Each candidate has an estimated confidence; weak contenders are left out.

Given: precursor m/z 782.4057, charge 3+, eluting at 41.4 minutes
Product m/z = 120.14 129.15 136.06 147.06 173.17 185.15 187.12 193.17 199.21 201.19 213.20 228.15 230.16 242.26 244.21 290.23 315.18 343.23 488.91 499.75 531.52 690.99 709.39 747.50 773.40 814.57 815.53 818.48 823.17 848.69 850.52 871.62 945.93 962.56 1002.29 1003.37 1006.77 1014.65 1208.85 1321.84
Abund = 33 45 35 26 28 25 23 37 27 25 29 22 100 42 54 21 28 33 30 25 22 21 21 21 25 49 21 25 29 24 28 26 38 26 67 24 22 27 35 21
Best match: DNIINM[Oxidation]SLGYSHIITYHLPK
How sure: 90%
Calculated mass: 2344.1886 Da
Share of listed intensity explained: 41%
Backbone bonds with an ion: 7 of 19
Source protein: Large ribosomal subunit protein uL6 (rplF, P57576)
Observed mass: 2344.195 Da
Residues the ladder does not order: D1-N2, N5-Y10, S11-I13, I14-L18
Peak assignments: 147.06 y_1 +K, 244.21 y_2 +P, 871.62 y_7, 1208.85 y_10 +SHI, 945.93 y_16++, 1002.29 y_17++ +I, 230.16 b_2 +DN, 343.23 b_3 +I, 129.15 y_1-H2O, 213.20 b_2-NH3, 315.18 a_3, 136.06 immonium Y

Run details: Organism of origin: Buchnera aphidicola str. APS (Acyrthosiphon pisum). Tests a procedure to isolate flagellum basal body complexes from the membrane of the aphid endosymbiont Buchnera aphidicola. Samples were taken at five successive purification steps (lysate, pH 10, first spin, third spin, final pellet) and analysed by proteomics to follow the enrichment of flagellum-related proteins. Recorded for this sample: strain: APS (symbiont of Acyrthosiphon pisum); material: Buchnera cells isolated from pea aphids; host: Acyrthosiphon pisum line LSR1, 4th instar. enzyme=trypsin. Which instrument? Orbitrap Fusion. Fragment m/z values are accurate only to about 0.5.